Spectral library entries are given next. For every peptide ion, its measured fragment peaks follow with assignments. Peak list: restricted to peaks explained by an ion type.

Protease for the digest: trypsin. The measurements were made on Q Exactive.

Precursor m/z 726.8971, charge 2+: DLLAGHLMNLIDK
110.070 25 imm(H)
129.102 29 y1-H2O
130.086 22 y1-NH3
147.112 29 y1
157.133 3 internal-LA-CO
167.093 4 internal-GH-CO
185.128 5 internal-LA
195.087 10 internal-GH
199.179 3 internal-LL-CO
201.123 100 a2
227.175 5 internal-LL
228.134 4 internal-NL
229.118 79 b2
244.128 6 y2-H2O
245.111 4 y2-NH3
246.091 4 internal-MN
251.151 3 internal-HL
262.139 46 y2
266.123 14 internal-AGH
308.170 11 internal-GHL
342.201 17 b3
359.173 18 internal-LMN
375.221 3 y3
379.208 13 internal-LAGH
488.308 5 y4
492.273 11 y8^2
556.298 9 y10^2
579.324 14 a6
602.351 4 y5
607.311 16 b6
720.404 16 b7
733.390 18 y6
846.473 19 y7
965.482 32 b9
983.530 8 y8
1040.545 15 y9
1078.562 8 b10
1111.582 12 y10
How sure: 99%

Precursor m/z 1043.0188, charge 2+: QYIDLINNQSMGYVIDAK
101.070 21 a1
129.102 33 y1-H2O
130.086 19 y1-NH3
136.076 62 imm(Y)
147.112 31 y1
200.139 11 y2-H2O
201.123 20 y2-NH3
218.149 78 y2
221.091 9 internal-GY
229.094 10 internal-NN
229.118 73 internal-ID
243.108 9 internal-NQ
264.134 100 a2
274.118 35 b2-H2O
275.100 14 b2-NH3
292.128 60 b2
315.167 7 y3-H2O
320.159 13 internal-GYV
328.185 6 internal-VID
333.176 68 y3
342.204 22 internal-IDL
352.131 7 internal-MGY
387.202 14 b3-H2O
388.185 52 b3-NH3
392.180 27 internal-YID
405.212 31 b3
439.161 9 internal-SMGY
444.183 6 internal-NNQS
446.260 50 y4
502.228 51 b4-H2O
503.213 90 b4-NH3
505.263 6 internal-YIDL
520.238 44 b4
545.329 38 y5
605.326 7 a5
615.308 13 b5-H2O
616.299 19 b5-NH3
633.320 16 b5
708.388 15 y6
729.386 7 b6-NH3
765.409 40 y7
842.437 6 b7-H2O
896.452 28 y8
983.482 35 y9
1094.510 9 y10-NH3
1111.531 8 y10
1225.586 17 y11
1322.595 10 y12-NH3
1339.621 22 y12
How sure: 99%

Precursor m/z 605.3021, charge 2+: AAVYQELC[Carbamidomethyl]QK
84.045 9 imm(E-H2O)
84.082 23 imm(K-NH3)
86.097 35 imm(L/I)
101.072 14 imm(Q)
115.087 32 a2
129.102 31 y1-H2O
130.087 12 y1-NH3
133.043 15 imm(C(cam))
136.076 92 imm(Y)
143.082 49 b2
147.113 17 y1
235.144 30 internal-VY-CO
242.150 37 b3
257.161 13 y2-H2O
258.109 12 internal-QE
258.145 24 y2-NH3
263.140 7 internal-VY
274.123 7 internal-LC[Carbamidomethyl]
275.172 14 y2
289.097 18 internal-C[Carbamidomethyl]Q
292.129 26 internal-YQ
371.193 11 internal-QEL
385.154 7 internal-ELC[Carbamidomethyl]-H2O
402.182 6 internal-LC[Carbamidomethyl]Q
403.166 5 internal-ELC[Carbamidomethyl]
418.178 11 y3-NH3
421.172 22 internal-YQE
435.203 83 y3
462.233 10 internal-AVYQ
534.259 7 y8^2
548.287 49 y4
659.318 21 y5-H2O
677.329 82 y5
787.381 25 y6-H2O
788.362 68 y6-NH3
805.389 50 y6
968.453 100 y7
How sure: 99%

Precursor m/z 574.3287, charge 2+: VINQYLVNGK
101.071 3 imm(Q)
129.103 23 y1-H2O
130.087 3 y1-NH3
136.076 12 imm(Y)
147.113 18 y1
185.165 100 a2
186.124 5 y2-H2O
204.135 24 y2
213.159 15 b2
301.149 6 y3-NH3
318.178 36 y3
400.219 5 y4-NH3
406.174 29 internal-NQY
417.246 26 y4
519.257 7 internal-INQY
530.327 18 y5
693.393 18 y6
935.502 9 y8
How sure: 99%